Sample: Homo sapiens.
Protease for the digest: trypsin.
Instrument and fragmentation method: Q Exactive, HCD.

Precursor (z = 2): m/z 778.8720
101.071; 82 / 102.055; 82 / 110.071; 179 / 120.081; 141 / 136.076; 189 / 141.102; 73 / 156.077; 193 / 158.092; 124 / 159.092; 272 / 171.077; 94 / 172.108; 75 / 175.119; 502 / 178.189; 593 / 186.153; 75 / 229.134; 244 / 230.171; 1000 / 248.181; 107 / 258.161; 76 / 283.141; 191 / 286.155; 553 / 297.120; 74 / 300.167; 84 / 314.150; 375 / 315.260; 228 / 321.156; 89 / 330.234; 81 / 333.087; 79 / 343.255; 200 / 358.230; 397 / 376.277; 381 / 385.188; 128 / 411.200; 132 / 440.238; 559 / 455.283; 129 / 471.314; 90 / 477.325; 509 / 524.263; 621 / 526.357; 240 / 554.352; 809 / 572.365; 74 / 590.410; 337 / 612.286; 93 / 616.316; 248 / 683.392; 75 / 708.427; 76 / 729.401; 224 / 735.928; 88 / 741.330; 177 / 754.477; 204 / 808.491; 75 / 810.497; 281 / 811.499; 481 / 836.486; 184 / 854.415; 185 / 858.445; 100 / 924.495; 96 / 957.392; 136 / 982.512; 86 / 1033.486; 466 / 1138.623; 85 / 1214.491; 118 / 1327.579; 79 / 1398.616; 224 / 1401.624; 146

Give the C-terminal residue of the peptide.
R, that is, arginine.

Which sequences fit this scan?
  (+229.16)-IQETC(+57.02)GDWYR | 99%

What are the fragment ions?
101.071 immonium Q
102.055 immonium E
136.076 immonium Y
158.092 y1-NH3
159.092 immonium W
175.119 y1
230.171 whole tag
315.260 a1
321.156 y2-NH3
333.087 internal-C(+57.02)GD
343.255 b1
471.314 b2
524.263 y3
572.365 a3
683.392 b4-H2O
957.392 y7
1033.486 b7
1214.491 y9

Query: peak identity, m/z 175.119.
The ion y1 gives the peak at m/z 175.119; it corresponds to the last residue (R), charge 1+.

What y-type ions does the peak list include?
y1, y3, y7 and y9.

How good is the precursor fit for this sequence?
The theoretical value, m/z 778.8719, yields a relative error of +0.1 ppm.

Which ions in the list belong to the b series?
b1, b2 and b7.